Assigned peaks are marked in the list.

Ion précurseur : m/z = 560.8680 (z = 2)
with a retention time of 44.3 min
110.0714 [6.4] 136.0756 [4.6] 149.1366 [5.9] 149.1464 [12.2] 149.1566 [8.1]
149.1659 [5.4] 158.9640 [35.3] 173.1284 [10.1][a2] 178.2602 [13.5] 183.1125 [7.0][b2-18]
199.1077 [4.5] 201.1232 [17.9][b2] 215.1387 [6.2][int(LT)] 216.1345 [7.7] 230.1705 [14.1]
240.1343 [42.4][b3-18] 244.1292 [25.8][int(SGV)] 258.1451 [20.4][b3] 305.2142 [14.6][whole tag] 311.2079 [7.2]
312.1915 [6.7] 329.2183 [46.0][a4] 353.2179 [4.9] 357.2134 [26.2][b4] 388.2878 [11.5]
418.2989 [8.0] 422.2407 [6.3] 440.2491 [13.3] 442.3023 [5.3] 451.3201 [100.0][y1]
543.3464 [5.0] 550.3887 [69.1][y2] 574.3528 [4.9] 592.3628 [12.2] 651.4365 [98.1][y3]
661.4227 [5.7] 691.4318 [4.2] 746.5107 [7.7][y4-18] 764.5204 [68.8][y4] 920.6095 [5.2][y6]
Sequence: LSGVLTVK[TMTpro] - 99%
PTMs: a TMTpro tag on K8
Calculated mass: 1119.7188 Da
Precursor error: +2.4 ppm
Source protein: Titin (Ttn, A2ASS6)
Residues: 19996-20003
Observed mass: 1119.721 Da

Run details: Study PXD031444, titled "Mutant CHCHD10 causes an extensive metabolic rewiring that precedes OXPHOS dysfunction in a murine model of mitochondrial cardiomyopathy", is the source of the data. The sample comes from Mus musculus. Sample conditions: material: heart. Enzyme: trypsin. Spectra were acquired by HCD fragmentation; the instrument was Orbitrap Fusion Lumos.